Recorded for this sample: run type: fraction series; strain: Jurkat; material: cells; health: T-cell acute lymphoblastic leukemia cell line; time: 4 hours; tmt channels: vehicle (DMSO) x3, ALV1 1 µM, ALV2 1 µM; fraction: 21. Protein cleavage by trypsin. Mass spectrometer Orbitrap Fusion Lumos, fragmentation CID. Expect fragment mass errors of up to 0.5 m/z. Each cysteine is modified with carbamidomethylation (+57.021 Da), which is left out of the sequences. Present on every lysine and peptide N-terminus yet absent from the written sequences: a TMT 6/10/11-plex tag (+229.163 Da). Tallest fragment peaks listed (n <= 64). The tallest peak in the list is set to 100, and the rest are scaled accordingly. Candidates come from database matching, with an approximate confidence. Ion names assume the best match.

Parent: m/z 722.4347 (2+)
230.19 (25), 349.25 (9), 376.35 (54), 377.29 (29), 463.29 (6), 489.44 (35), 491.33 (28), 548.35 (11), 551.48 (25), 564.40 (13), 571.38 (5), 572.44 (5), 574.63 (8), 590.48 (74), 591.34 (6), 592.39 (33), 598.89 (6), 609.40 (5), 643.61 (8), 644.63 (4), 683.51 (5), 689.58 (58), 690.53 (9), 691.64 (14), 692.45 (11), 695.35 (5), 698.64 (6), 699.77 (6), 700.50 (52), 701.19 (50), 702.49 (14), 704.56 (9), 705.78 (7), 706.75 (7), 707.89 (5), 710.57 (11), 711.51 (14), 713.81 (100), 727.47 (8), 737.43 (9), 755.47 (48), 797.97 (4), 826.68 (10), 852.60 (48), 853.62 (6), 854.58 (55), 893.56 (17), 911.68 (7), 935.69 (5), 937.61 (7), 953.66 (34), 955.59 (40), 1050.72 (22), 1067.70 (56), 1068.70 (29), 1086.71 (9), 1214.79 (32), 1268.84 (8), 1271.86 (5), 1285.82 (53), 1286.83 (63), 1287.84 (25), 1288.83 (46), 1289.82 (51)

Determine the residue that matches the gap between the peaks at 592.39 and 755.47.
The difference is 163.08, which corresponds to tyrosine (Y), residue mass 163.06.

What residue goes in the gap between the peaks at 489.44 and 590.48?
The difference is 101.04, which corresponds to threonine (T), residue mass 101.05.

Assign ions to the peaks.
349.25: a(1); 376.35: y(1); 377.29: b(1); 463.29: a(2); 489.44: y(2); 491.33: b(2); 564.40: a(3); 572.44: y(3)-H2O; 590.48: y(3); 591.34: y(3) isotope; 592.39: b(3); 689.58: y(4); 690.53: y(4) isotope; 713.81: precursor-H2O 2+; 727.47: a(4); 737.43: b(4)-H2O; 755.47: b(4); 852.60: y(5); 853.62: y(5) isotope; 854.58: b(5); 935.69: y(6)-H2O; 937.61: b(6)-H2O; 953.66: y(6); 955.59: b(6); 1050.72: y(7)-NH3 or b(7)-H2O; 1067.70: y(7); 1068.70: b(7)

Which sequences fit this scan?
FNTYVTLK
Estimated confidence: 99%

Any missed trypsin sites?
No, none.

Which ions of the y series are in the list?
y1, y2, y3, y4, y5, y6 and y7.